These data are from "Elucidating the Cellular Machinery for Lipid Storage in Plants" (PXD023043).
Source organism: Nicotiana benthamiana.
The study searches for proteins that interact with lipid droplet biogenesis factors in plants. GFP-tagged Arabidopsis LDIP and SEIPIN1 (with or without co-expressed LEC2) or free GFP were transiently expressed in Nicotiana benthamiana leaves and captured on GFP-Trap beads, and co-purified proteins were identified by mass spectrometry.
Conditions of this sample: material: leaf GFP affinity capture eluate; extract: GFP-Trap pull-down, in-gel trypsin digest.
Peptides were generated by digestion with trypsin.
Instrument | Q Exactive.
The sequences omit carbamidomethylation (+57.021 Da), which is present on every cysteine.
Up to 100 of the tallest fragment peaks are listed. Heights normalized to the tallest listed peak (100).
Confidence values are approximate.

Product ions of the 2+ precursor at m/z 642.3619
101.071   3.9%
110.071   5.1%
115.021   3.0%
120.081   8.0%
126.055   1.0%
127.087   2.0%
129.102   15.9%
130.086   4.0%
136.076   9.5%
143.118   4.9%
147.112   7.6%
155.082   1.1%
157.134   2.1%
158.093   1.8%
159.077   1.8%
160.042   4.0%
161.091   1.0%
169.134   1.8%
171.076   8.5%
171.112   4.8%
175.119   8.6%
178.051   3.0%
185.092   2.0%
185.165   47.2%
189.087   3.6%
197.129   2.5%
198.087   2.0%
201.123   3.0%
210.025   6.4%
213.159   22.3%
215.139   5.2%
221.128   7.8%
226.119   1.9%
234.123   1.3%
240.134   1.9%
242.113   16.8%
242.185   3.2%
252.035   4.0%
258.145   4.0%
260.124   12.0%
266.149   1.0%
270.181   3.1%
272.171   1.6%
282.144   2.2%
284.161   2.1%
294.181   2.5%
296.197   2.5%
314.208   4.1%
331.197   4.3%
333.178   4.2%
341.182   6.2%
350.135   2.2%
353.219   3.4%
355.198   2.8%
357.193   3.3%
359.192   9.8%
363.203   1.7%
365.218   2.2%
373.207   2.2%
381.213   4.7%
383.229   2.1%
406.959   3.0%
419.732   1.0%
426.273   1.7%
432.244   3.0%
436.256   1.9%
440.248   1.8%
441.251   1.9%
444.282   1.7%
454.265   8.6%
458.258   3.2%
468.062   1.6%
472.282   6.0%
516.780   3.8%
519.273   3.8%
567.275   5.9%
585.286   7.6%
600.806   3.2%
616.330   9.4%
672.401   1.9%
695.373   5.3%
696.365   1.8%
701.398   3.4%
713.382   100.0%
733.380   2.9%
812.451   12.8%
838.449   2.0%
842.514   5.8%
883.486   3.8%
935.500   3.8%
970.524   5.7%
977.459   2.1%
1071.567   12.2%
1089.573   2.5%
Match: VITSAVPPSVGEK, 0.99
Modified residues: none | Calculated mass: 1282.7133 Da | Mass error: -3.1 ppm | Intensity explained: 72% | Bonds covered: 10 of 12 | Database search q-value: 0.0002
Peak annotations:
m/z 147.112: y_1
m/z 333.178: y_3
m/z 432.244: y_4
m/z 519.273: y_5
m/z 616.330: y_6
m/z 713.382: y_7
m/z 357.193: y_7++
m/z 812.451: y_8
m/z 883.486: y_9
m/z 970.524: y_10
m/z 1071.567: y_11
m/z 213.159: b_2
m/z 314.208: b_3
m/z 472.282: b_5
m/z 129.102: y_1-H2O
m/z 130.086: y_1-NH3
m/z 258.145: y_2-H2O
m/z 695.373: y_7-H2O
m/z 696.365: y_7-NH3
m/z 296.197: b_3-H2O
m/z 383.229: b_4-H2O
m/z 454.265: b_5-H2O
m/z 185.165: a_2
m/z 444.282: a_5
m/z 143.118: int(AV-CO)
m/z 159.077: int(SA)
m/z 161.091: int(TS-CO)
m/z 169.134: int(VP-CO)
m/z 171.076: int(TS-H2O)
m/z 171.112: int(AV)
m/z 185.092: int(PS)
m/z 189.087: int(TS)
m/z 197.129: int(VP)
m/z 215.139: int(IT)
m/z 242.113: int(TSA-H2O)
m/z 260.124: int(TSA)
m/z 266.149: int(PSV-H2O)
m/z 282.144: int(PPS)
m/z 284.161: int(PSV)
m/z 294.181: int(VPP)
m/z 341.182: int(PSVG)
m/z 355.198: int(SAVP)
m/z 359.192: int(TSAV)
m/z 365.218: int(AVPP)
m/z 373.207: int(ITSA)
m/z 381.213: int(VPPS)
m/z 567.275: int(PPSVGE)